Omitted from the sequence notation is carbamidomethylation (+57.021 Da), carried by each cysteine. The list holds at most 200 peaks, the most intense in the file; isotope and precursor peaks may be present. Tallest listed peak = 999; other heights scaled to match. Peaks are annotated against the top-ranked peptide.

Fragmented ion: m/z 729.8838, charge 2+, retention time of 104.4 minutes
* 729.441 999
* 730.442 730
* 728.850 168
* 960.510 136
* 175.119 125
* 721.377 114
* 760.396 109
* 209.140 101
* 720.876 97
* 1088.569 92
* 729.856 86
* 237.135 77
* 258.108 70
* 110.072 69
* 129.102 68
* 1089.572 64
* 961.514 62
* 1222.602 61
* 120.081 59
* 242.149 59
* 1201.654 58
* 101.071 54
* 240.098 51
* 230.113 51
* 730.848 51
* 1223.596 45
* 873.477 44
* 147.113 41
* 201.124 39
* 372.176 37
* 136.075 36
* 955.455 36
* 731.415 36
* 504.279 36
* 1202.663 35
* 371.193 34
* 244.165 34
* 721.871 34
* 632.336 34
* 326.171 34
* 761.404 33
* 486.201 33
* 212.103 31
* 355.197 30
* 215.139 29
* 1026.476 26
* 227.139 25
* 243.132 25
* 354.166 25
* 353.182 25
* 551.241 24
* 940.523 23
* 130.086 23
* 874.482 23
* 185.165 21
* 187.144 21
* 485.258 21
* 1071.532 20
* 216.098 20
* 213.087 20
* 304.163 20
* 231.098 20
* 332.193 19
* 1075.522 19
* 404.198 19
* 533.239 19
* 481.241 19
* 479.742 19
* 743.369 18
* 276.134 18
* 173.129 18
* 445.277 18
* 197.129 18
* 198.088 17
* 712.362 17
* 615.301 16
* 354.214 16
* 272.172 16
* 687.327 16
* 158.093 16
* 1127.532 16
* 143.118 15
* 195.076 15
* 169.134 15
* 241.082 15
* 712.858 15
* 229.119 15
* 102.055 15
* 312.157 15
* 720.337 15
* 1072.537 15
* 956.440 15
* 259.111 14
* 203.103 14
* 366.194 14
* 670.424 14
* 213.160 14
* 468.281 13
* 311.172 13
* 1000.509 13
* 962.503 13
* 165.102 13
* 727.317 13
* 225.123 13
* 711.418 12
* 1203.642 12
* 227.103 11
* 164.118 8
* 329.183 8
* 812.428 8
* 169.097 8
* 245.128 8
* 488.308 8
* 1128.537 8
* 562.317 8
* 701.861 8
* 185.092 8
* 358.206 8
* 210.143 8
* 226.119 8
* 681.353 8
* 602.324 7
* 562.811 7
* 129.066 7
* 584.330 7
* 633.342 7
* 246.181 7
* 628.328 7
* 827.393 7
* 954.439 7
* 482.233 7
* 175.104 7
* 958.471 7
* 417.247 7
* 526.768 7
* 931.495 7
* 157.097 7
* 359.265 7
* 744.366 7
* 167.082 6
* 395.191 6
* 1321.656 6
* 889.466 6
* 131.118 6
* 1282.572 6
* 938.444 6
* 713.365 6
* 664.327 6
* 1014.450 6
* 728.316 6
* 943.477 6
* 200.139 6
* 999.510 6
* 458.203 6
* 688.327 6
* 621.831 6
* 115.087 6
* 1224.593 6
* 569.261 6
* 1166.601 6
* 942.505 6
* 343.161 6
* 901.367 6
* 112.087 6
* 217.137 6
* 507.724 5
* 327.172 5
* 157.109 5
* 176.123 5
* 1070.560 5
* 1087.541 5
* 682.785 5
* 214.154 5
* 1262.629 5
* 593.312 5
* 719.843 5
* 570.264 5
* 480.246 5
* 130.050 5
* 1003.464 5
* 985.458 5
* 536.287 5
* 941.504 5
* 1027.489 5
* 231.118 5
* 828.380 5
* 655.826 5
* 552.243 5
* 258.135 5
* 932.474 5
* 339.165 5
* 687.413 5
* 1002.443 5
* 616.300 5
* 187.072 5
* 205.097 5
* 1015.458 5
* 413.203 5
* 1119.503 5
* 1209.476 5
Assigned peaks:
  175.12 y(1)
  304.16 y(2)
  417.25 y(3)
  504.28 y(4)
  632.34 y(5)
  760.40 y(6)
  873.48 y(7)
  960.51 y(8)
  1088.57 y(9)
  1201.65 y(10)
  258.11 b(2)
  371.19 b(3)
  157.11 y(1)-H2O
  158.09 y(1)-NH3
  743.37 y(6)-NH3
  942.51 y(8)-H2O
  943.48 y(8)-NH3
  1070.56 y(9)-H2O
  240.10 b(2)-H2O
  241.08 b(2)-NH3
  353.18 b(3)-H2O
  354.17 b(3)-NH3
  481.24 b(4)-H2O
  569.26 b(5)-NH3
  681.35 b(6)-H2O
  102.06 a(1)
  230.11 a(2)
  720.88 precursor-H2O++
  173.13 internal SI-CO
  198.09 internal QS-H2O
  201.12 internal SI
  214.15 internal QI-CO
  215.14 internal IE-CO
  216.10 internal QS
  225.12 internal IE-H2O
  242.15 internal QI
  243.13 internal IE
  311.17 internal IQS-H2O
  329.18 internal IQS
  101.07 immonium Q
  112.09 immonium R-NH3
  176.12 y(1) isotope
  231.12 a(2) isotope
  259.11 b(2) isotope
  633.34 y(5) isotope
  721.38 precursor-H2O++ isotope
  744.37 y(6)-NH3 isotope
  761.40 y(6) isotope
  874.48 y(7) isotope
  961.51 y(8) isotope
  1089.57 y(9) isotope
  1202.66 y(10) isotope
Peptide matches:
#1 Q[Deamidated]QIQSIQQSIER (likely, 75%)
#2 QQ[Deamidated]IQSIQQSIER (unlikely, 25%)
From protein: NHP2-like protein 1 (SNU13, P55769); Neutral mass: 1457.753 Da

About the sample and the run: Source organism: Homo sapiens. Experimental condition: material: cell line; strain: A2780. Proteins were proteolysed with trypsin. The method of fragmentation was HCD.